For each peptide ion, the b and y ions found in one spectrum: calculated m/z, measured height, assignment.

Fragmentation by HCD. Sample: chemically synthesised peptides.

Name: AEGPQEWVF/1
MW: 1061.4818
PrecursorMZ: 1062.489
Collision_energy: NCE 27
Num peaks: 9
201.0870 2 b2+
258.1085 9 b3+
355.1612 31 b4+
483.2198 21 b5+
612.2624 60 b6+
798.3417 97 b7+
805.3879 17 y6+
862.4094 20 y7+
897.4101 100 b8+

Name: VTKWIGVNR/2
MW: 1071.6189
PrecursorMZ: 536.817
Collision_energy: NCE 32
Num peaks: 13
175.1190 13 y1+
201.1234 11 b2+
289.1619 4 y2+
329.2183 7 b3+
388.2303 4 y3+
436.7587 37 y7++
445.2518 57 y4+
487.2825 19 y8++
515.2977 17 b4+
558.3358 76 y5+
744.4152 100 y6+
872.5101 20 y7+
973.5578 4 y8+

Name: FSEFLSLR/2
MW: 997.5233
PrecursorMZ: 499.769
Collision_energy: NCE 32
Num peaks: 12
175.1190 21 y1+
235.1077 30 b2+
244.6632 1 y4++
288.2030 9 y2+
318.1974 1 y5++
364.1503 16 b3+
375.2350 46 y3+
488.3191 53 y4+
511.2187 2 b4+
635.3875 88 y5+
764.4301 100 y6+
851.4622 98 y7+

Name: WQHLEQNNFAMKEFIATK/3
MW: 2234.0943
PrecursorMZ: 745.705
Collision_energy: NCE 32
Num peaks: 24
147.1128 52 y1+
248.1605 53 y2+
315.1452 20 b2+
319.1976 44 y3+
418.7475 9 y7++
432.2816 8 y4+
452.2041 55 b3+
484.2677 24 y8++
519.7863 18 y9++
525.7412 24 b8++
565.2881 8 b4+
579.3501 21 y5+
593.3204 12 y10++
694.3307 21 b5+
708.3926 41 y6+
771.3927 9 y13++
822.3893 8 b6+
835.9140 37 y14++
836.4876 38 y7+
892.4560 47 y15++
960.9855 100 y16++
967.5281 53 y8+
1038.5652 53 y9+
1050.4752 23 b8+

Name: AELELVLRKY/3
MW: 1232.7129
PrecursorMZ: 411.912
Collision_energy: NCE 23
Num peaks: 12
182.0812 2 y1+
201.0870 22 b2+
339.7185 2 y5++
396.2605 8 y6++
460.7818 12 y7++
466.2773 1 y3+
517.3239 100 y8++
579.3613 5 y4+
581.8452 25 y9++
678.4297 5 y5+
791.5138 8 y6+
920.5564 2 y7+

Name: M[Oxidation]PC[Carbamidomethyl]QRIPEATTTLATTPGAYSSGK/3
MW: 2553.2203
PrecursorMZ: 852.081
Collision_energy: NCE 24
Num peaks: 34
204.1343 2 y2+
245.0954 3 b2+
291.1663 2 y3+
378.1983 5 y4+
383.6901 5 y8++
401.6886 2 b6++
405.1261 2 b3+
434.2140 3 y9++
541.2617 7 y5+
550.2548 10 b9++
600.7786 11 b10++
651.3025 13 b11++
669.3203 3 y7+
689.2858 3 b5+
701.8263 33 b12++
758.3683 25 b13++
766.3730 100 y8+
793.8869 38 b14++
802.3698 15 b6+
844.4108 20 b15++
867.4207 31 y9+
876.9362 11 y18++
894.9346 5 b16++
968.4683 61 y10+
1007.4902 2 b19++
1028.4652 2 b8+
1039.5055 62 y11+
1099.5023 7 b9+
1152.5895 16 y12+
1155.5734 5 y22++
1200.5500 7 b10+
1253.6372 8 y13+
1301.5977 5 b11+
1402.6454 3 b12+

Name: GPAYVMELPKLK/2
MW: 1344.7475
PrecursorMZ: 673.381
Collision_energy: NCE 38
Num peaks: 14
147.1128 7 y1+
155.0815 67 b2+
226.1186 66 b3+
260.1969 21 y2+
388.2918 8 y3+
389.1819 12 b4+
485.3446 100 y4+
488.2504 4 b5+
598.4286 16 y5+
727.4713 11 y6+
858.5117 33 y7+
957.5801 24 y8+
1120.6434 10 y9+
1191.6805 7 y10+

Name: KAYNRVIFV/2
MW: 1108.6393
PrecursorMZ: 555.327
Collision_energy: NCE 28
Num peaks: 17
118.0863 6 y1+
200.1394 9 b2+
265.1547 50 y2+
317.1770 3 b5++
363.2027 3 b3+
366.7112 9 b6++
378.2387 3 y3+
423.2532 61 b7++
496.7874 62 b8++
633.3467 3 b5+
633.4083 3 y5+
732.4152 12 b6+
747.4512 17 y6+
845.4992 49 b7+
910.5145 74 y7+
981.5516 100 y8+
992.5676 12 b8+